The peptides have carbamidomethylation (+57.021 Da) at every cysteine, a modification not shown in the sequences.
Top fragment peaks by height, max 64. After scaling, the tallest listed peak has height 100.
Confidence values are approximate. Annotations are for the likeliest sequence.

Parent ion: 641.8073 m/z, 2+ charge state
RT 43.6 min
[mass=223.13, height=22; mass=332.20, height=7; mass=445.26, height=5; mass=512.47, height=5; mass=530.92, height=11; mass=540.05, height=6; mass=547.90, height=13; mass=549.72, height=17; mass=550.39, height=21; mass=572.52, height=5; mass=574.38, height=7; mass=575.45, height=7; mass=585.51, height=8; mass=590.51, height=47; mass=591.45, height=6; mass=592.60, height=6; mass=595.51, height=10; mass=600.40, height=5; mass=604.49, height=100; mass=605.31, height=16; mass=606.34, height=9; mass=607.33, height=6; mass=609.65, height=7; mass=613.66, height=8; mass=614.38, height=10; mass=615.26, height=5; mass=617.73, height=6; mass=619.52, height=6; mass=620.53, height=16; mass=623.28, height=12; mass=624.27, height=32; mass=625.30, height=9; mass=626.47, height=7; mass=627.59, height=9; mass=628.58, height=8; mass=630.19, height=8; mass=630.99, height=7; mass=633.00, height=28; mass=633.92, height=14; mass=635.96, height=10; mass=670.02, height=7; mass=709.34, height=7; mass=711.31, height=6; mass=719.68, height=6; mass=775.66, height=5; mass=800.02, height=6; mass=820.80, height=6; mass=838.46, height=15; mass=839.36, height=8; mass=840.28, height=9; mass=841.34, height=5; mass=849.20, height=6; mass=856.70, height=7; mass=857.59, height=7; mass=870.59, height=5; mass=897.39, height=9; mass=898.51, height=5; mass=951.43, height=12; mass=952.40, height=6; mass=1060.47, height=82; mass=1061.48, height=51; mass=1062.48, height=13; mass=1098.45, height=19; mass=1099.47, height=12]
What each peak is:
223.13  y2
332.20  b3
445.26  b4
530.92  b9²⁺
549.72  y9²⁺
574.38  b5
604.49  b10²⁺
633.00  precursor-H2O²⁺
709.34  y6
711.31  b6
838.46  y7
839.36  y7 isotope
897.39  b8
898.51  b8 isotope
951.43  y8
952.40  y8 isotope
1060.47  b9
1061.48  b9 isotope
1098.45  y9
1099.47  y9 isotope
Best candidate: ALFLEHEGYFG, 99%
Modified residues: none; Calculated mass: 1281.6030 Da; Mass error: -2.3 ppm; Bonds covered: 8 of 10; Neutral mass: 1281.600 Da; Cleavage: one end was not made by the enzyme; Order not fixed by the main ion series: A1-L2, E7-G8

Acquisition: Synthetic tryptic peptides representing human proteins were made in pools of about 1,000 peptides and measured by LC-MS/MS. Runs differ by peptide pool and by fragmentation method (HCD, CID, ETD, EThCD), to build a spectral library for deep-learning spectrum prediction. The measurements used Orbitrap Fusion ETD as the mass spectrometer and CID for fragmentation. Fragment tolerance: 0.5 m/z. The peptides are synthetic standards.